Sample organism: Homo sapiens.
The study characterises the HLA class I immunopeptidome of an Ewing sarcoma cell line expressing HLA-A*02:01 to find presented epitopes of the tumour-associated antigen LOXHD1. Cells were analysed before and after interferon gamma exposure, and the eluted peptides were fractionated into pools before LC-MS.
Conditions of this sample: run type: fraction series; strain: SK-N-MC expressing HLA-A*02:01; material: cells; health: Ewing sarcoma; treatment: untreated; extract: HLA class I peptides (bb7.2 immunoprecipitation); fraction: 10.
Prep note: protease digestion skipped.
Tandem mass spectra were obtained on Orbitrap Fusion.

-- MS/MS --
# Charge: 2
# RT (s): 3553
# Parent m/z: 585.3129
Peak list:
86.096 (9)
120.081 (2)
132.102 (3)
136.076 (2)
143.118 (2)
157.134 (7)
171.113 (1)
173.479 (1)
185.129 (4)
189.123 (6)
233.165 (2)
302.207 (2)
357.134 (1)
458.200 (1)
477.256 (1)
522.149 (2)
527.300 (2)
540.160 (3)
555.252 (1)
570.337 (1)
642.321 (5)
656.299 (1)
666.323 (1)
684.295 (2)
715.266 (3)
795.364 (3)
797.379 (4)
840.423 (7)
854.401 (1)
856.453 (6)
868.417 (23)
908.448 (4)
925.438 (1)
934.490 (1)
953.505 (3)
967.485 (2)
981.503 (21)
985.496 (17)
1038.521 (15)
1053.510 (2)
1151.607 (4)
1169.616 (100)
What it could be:
* ALEGRDPELGL (prob. 0.99)
Mods: none | Formula: C50H84N14O18 | Calculated mass: 1168.6088 Da | Bond coverage: 7 of 10 | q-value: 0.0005 | From protein: Elongation factor Tu, mitochondrial (TUFM, P49411) | Residues: 226-236 | Precursor neutral mass: 1168.611 Da | Order taken from the database: A1-L2, G4-R5, P7-E8
Fragment annotation:
132.102,y1
189.123,y2
302.207,y3
856.453,y8
985.496,y9
185.129,b2
527.300,b5
642.321,b6
868.417,b8
981.503,b9
1038.521,b10
171.113,y2-H2O
967.485,y9-H2O
157.134,a2
840.423,a8
953.505,a9
1169.616,precursor
458.200,internal-EGRD
86.096,Imm-L/I